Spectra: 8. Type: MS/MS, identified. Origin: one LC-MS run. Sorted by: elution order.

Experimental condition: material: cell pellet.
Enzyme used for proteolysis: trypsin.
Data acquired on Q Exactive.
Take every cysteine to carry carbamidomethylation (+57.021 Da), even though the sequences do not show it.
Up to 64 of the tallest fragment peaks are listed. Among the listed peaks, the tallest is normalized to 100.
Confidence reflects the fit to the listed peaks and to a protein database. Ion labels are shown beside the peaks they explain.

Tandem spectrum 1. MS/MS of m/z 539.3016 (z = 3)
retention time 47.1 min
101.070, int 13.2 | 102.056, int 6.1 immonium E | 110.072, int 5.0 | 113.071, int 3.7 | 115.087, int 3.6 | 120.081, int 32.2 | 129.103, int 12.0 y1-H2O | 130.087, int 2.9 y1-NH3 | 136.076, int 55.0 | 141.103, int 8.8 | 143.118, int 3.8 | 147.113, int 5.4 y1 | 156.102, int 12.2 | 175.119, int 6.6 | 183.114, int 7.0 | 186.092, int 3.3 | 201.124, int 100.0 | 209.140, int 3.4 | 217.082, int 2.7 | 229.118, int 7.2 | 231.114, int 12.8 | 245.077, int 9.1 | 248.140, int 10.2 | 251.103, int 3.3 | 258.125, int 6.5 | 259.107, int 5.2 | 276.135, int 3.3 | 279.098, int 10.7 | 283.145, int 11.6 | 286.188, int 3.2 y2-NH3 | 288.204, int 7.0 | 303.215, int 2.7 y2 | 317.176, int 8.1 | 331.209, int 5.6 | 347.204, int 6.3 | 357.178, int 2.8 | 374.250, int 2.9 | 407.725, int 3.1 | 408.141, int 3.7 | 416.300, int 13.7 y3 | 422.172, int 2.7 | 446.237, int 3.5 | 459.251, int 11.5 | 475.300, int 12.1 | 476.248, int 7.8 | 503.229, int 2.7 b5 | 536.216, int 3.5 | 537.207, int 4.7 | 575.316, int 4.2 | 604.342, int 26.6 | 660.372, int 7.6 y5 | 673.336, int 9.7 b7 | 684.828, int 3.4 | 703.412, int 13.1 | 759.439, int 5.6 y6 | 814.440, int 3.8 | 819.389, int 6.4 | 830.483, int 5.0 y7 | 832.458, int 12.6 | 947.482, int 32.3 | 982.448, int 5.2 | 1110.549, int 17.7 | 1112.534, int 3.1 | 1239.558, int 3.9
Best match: GMDKAVAIAVEDIRK
Probability: 0.90
Not ruled out: n/a
Mass error: +4.1 ppm
Backbone bonds with an ion: 8 of 14
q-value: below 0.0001
Protein: Chaperonin GroEL (groL, A0A0B7GQ81)
Location: 118-132
Observed mass: 1614.883 Da
Stretches of unproven order: G1-A5, V6-A7, E11-D12
Probable co-eluting peptide: DIQFYDEVETARK, charge 3, m/z 538.60; its peaks: b2 229.118, b3 357.178, y3 374.250, y4 475.300, y5 604.342, y6 703.412, y7 832.458, y8 947.482, y9 1110.549

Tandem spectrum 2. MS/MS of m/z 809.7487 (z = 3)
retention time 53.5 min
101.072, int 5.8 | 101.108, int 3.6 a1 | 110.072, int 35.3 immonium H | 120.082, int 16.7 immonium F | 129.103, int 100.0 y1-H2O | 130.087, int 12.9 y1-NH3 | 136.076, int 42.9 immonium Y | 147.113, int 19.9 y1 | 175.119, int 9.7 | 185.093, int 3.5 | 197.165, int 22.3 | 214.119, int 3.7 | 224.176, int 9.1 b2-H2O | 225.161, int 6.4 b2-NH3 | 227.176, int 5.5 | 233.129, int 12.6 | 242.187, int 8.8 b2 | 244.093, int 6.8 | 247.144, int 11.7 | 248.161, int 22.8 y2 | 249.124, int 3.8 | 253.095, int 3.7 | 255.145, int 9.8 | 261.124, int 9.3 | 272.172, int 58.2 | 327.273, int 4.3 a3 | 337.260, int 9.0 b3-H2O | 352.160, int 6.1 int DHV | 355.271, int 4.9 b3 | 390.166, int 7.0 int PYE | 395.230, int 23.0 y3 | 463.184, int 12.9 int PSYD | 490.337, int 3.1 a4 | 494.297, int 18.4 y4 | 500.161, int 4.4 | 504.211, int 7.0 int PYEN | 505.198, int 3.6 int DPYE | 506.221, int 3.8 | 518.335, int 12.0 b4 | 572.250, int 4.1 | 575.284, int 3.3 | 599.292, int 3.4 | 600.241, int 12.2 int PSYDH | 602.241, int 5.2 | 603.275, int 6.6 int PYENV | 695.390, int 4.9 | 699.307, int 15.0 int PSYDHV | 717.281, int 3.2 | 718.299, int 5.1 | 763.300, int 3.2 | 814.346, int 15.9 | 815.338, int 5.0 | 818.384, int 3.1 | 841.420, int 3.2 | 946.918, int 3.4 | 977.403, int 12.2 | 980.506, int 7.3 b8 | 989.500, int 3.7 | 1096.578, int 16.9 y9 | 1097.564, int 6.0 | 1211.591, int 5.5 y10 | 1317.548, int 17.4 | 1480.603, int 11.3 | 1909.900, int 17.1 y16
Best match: KLIYPSYDHVDPYENVVFTK
Probability: 0.99
Not ruled out: n/a
Mass error: +3.5 ppm
Backbone bonds with an ion: 10 of 19
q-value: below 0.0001
Observed mass: 2426.224 Da
Stretches of unproven order: K1-L2, P5-D8, H9-V10, P12-V16

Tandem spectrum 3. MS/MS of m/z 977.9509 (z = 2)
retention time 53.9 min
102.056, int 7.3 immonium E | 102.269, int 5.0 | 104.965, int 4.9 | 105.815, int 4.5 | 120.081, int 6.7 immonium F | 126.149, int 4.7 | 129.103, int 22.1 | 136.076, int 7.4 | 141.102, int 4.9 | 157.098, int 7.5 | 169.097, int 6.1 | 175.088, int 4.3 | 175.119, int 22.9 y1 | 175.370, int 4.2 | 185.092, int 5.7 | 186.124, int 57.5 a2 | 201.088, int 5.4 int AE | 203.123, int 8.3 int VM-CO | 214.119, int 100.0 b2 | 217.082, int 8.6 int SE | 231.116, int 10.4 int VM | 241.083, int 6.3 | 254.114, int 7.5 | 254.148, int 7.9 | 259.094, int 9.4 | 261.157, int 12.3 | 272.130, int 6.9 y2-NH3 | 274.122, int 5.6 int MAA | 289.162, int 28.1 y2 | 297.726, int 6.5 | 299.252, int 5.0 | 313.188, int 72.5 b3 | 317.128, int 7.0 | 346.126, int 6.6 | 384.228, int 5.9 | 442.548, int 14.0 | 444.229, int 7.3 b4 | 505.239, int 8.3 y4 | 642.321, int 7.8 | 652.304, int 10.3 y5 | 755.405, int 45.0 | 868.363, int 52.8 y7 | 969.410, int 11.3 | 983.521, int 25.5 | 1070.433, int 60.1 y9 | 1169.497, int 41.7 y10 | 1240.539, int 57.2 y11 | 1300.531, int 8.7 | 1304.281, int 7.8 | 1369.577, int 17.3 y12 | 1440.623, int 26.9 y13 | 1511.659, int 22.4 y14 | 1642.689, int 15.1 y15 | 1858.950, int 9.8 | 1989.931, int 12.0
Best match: NVVMAAEAVSDSEFSENR
Probability: 0.99
Not ruled out: n/a
Mass error: +6.9 ppm
Backbone bonds with an ion: 13 of 17
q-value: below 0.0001
Protein: DUF4349 domain-containing protein (FUT82_05665, A0A0B7GXD1)
Location: 26-43
Observed mass: 1953.887 Da
Stretches of unproven order: N1-V2, S10-D11, S12-E13, S15-E16

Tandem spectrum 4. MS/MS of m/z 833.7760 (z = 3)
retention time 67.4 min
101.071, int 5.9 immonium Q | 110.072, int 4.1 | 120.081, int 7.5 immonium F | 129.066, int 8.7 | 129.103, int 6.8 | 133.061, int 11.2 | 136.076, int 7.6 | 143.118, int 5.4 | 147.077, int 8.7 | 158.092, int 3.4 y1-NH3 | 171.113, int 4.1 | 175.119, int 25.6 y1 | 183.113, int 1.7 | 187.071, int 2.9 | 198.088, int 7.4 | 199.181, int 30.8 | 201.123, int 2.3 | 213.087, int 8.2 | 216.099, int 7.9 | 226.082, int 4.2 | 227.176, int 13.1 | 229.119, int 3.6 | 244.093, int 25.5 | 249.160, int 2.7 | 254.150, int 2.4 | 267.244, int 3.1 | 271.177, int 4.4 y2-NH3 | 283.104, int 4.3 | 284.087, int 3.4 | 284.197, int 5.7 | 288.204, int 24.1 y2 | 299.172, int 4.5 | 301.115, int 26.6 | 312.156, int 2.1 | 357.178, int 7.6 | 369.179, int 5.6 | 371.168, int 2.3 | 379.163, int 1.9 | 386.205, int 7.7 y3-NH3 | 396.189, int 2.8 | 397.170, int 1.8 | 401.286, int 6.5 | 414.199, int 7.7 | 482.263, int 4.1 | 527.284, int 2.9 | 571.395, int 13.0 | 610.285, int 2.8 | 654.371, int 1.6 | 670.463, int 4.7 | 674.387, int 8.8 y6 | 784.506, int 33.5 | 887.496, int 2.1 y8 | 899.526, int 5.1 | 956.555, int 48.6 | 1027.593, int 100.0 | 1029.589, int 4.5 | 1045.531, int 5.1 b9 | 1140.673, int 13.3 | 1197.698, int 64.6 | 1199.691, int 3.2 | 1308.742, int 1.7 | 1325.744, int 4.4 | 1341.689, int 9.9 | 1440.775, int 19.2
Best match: KLIFDEGNQIPDLENVGITDIR
Probability: 0.90
Not ruled out: n/a
Mass error: +1.8 ppm
Backbone bonds with an ion: 5 of 21
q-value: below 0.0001
Protein: CobW/P47K family protein (FUT82_05620, A0A0B7GWV0)
Location: 199-220
Observed mass: 2498.306 Da
Stretches of unproven order: K1-Q9, I10-E14, N15-V16, G17-D20

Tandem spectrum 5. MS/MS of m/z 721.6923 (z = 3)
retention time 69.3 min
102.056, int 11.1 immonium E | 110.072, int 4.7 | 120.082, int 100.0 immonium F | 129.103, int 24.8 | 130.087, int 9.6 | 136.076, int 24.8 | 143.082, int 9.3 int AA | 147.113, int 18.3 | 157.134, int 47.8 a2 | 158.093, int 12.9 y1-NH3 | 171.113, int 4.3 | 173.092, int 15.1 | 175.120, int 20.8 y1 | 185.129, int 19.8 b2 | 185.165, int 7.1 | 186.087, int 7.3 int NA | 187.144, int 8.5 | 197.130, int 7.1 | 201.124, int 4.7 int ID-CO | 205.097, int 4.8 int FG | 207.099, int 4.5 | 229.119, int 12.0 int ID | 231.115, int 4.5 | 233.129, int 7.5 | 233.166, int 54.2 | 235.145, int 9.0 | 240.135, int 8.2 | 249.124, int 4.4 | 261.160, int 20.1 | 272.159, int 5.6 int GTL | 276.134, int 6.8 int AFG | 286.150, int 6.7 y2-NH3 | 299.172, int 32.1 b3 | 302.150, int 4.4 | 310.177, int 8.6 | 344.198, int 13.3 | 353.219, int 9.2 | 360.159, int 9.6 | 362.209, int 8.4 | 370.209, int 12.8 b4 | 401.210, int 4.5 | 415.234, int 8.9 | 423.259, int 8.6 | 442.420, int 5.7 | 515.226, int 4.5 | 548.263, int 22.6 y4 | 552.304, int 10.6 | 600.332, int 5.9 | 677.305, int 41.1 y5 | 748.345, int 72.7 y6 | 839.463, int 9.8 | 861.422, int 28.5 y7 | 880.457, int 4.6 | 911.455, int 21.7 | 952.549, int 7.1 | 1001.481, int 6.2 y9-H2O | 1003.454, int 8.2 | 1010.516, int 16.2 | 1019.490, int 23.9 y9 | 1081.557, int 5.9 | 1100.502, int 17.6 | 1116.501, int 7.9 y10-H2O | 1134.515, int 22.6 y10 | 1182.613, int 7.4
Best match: AINAFGAAAEIDGTLAENMQR
Probability: 0.99
Not ruled out: n/a
Mass error: +5.8 ppm
Backbone bonds with an ion: 10 of 20
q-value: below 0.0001
Protein: DNA repair protein RecN (recN, A0A0B7GVC1)
Location: 249-269
Observed mass: 2162.055 Da
Stretches of unproven order: A1-I2, F5-I11, G13-T14, N18-Q20
Probable co-eluting peptide: LFTAVEMVELYK, charge 2, m/z 721.89; its peaks: y1 147.113, b2 261.160, y2 310.177, b3 362.209, y3 423.259, y4 552.304, y7 911.455, y9 1081.557, y10 1182.613

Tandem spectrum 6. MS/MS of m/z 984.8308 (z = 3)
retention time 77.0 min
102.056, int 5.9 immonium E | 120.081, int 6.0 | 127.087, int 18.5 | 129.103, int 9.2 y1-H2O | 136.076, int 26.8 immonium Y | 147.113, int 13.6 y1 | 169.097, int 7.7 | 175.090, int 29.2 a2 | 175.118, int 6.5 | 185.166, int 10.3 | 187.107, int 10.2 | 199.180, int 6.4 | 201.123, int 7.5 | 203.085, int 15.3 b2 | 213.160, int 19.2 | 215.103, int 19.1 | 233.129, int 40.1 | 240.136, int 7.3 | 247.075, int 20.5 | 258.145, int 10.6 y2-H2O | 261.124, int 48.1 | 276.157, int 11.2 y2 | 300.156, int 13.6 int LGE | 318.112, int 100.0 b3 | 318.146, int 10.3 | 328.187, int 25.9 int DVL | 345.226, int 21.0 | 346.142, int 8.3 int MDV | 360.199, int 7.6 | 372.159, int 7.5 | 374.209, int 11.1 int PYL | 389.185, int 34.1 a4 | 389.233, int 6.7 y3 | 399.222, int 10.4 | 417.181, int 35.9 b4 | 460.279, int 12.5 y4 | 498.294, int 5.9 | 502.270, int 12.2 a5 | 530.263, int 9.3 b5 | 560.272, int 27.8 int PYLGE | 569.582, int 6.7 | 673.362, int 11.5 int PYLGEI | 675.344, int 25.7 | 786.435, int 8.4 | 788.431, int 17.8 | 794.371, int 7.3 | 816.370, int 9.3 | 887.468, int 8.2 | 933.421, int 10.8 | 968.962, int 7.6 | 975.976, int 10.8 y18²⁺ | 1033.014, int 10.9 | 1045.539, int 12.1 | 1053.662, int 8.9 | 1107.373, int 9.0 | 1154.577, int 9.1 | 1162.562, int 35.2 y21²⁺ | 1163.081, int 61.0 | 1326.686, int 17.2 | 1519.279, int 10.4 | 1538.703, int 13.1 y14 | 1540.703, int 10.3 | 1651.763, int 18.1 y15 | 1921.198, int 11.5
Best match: AMDVLVPYLGEIIGGSEREDNYAALEK
Probability: 0.90
Not ruled out: n/a
Mass error: +4.0 ppm
Backbone bonds with an ion: 12 of 26
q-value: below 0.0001
Protein: Asparagine--tRNA ligase (asnS, A0AAE6M6Y3)
Location: 386-412
Observed mass: 2951.471 Da
Stretches of unproven order: A1-M2, P7-L9, G10-I12, G14-A23

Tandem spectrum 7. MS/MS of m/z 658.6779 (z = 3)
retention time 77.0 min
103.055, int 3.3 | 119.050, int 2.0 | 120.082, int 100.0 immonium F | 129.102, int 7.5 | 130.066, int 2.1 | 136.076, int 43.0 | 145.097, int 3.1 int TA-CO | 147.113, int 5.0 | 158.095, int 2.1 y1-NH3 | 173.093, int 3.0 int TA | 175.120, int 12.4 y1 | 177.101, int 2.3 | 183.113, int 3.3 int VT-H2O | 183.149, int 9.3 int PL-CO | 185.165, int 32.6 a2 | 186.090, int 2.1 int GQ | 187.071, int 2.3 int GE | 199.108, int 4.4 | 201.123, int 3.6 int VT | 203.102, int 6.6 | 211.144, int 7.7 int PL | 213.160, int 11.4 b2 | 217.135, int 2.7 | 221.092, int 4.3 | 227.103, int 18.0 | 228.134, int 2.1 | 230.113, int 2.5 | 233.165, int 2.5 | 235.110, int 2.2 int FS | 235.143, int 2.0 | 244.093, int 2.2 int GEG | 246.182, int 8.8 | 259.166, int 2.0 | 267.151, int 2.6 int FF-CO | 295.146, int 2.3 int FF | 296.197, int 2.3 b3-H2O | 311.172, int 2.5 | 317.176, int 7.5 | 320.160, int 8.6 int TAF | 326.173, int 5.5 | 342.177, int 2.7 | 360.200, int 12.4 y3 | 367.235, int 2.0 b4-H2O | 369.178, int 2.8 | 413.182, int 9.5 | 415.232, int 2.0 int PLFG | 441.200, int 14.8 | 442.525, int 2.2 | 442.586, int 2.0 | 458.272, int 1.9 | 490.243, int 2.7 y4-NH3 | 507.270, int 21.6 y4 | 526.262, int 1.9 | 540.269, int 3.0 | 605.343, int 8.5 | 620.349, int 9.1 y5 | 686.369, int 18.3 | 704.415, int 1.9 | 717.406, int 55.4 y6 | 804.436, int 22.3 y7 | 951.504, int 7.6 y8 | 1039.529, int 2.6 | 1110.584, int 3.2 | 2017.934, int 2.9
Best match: IVTAFFGEGTFSPLFGQR
Probability: 0.90
Not ruled out: n/a
Mass error: +3.6 ppm
Backbone bonds with an ion: 8 of 17
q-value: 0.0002
Protein: phosphoglycolate phosphatase (FUT82_07355, A0A0B7GTT1)
Location: 121-138
Observed mass: 1973.012 Da
Stretches of unproven order: I1-V2, T3-T10, G16-Q17
Probable co-eluting peptide: LNNLQDYFTYVFVPSR, charge 3, m/z 659.34; its peaks: b2 228.134, b3 342.177, y4 458.272, y5 605.343, y6 704.415

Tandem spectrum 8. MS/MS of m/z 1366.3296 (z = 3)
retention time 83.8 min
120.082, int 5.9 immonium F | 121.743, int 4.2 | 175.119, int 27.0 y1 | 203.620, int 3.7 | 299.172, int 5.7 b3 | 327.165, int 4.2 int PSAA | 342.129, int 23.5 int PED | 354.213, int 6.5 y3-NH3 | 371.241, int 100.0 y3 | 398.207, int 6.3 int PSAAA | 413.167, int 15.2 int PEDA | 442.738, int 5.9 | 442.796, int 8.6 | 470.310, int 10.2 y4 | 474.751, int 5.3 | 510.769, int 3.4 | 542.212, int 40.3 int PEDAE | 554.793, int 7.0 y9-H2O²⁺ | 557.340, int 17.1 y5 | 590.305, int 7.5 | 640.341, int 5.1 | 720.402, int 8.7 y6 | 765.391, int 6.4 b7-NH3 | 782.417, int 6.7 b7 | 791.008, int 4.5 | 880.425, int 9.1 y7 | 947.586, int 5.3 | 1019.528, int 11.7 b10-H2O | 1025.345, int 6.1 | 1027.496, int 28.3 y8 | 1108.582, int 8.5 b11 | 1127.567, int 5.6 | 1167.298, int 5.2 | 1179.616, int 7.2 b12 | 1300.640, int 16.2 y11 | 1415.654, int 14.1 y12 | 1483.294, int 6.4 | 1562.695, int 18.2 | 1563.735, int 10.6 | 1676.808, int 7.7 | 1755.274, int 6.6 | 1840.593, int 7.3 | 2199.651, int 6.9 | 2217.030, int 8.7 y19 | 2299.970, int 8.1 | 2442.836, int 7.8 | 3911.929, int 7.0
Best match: LQGLQQNPSAAAIESLCVPEDAEIFDSSVFCYSVPVR
Probability: 0.90
Not ruled out: n/a
Mass error: +2.7 ppm
Backbone bonds with an ion: 14 of 36
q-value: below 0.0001
Observed mass: 4095.967 Da
Stretches of unproven order: L1-G3, L4-N7, P8-A11, I13-V18, P19-F25, S27-V29, P35-V36